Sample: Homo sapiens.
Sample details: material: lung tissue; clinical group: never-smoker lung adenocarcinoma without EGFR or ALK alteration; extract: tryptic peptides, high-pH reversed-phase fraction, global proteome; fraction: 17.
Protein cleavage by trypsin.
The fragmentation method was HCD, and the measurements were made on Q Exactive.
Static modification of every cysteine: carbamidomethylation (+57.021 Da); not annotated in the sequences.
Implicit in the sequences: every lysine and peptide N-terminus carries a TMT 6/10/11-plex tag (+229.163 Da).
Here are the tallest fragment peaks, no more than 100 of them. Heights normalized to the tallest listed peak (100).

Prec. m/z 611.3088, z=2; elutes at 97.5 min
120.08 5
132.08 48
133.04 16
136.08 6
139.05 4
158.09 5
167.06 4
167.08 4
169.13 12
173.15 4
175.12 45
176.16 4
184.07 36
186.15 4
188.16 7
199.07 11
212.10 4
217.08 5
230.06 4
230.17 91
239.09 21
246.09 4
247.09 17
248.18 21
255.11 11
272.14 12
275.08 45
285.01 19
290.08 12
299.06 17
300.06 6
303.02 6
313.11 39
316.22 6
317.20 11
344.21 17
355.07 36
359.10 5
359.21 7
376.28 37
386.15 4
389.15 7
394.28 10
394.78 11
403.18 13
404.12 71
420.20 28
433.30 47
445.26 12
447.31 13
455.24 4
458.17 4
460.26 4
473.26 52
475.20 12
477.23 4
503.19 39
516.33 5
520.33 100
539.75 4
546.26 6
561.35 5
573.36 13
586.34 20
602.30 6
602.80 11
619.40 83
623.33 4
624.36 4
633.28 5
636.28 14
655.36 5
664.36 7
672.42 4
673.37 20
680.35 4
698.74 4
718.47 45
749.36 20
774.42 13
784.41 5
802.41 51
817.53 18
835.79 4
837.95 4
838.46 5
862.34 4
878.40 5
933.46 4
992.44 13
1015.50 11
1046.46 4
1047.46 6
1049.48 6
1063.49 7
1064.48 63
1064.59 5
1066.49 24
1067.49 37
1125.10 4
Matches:
- NEISEMNR	99%
Matched intensity: 27% | Bond coverage: 7 of 7 | From protein: Keratin, type II cytoskeletal 7 (KRT7, P08729) | Location: 306-313 | Taxon: Homo sapiens | Measured neutral mass: 1220.603 Da | Residues whose order the peaks leave open: none
What each peak is: whole tag at 230.17, b2 at 473.26, b5 at 802.41, y1 at 175.12, y3 at 420.20, b3 at 586.34, y6 at 749.36, b4 at 673.37, b1 at 344.21, y5 at 636.28, a5 at 774.42, y3-NH3 at 403.18, y2-NH3 at 272.14, a2 at 445.26, p-NH3++ at 602.80, a1 at 316.22, p-H2O++ at 602.30, y7 at 878.40, b5-H2O at 784.41, y1-NH3 at 158.09, b4-H2O at 655.36, b2-H2O at 455.24, b6 at 933.46